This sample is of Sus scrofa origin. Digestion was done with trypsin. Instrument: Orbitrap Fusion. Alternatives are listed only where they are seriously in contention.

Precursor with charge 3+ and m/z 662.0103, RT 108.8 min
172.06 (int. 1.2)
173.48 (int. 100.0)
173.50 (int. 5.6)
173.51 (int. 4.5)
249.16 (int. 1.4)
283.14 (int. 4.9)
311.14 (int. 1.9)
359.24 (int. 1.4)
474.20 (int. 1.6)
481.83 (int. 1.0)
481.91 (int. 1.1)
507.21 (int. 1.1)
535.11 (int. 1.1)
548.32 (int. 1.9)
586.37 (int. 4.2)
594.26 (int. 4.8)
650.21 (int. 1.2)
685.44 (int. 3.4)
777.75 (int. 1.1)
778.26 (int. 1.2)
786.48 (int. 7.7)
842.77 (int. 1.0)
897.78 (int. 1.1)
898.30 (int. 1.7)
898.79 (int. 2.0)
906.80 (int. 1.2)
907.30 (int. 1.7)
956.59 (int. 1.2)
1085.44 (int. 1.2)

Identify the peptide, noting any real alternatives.
FYYIDDPNGLTVNIIAR
Certainty: secure
Close rivals: -

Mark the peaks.
283.14 (a2), 311.14 (b2), 359.24 (y3), 474.20 (b3), 586.37 (y5), 685.44 (y6), 786.48 (y7), 956.59 (y9)

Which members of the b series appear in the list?
b2 and b3.

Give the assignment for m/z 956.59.
m/z 956.59: y9, the last 9 residues (GLTVNIIAR), charge 1+.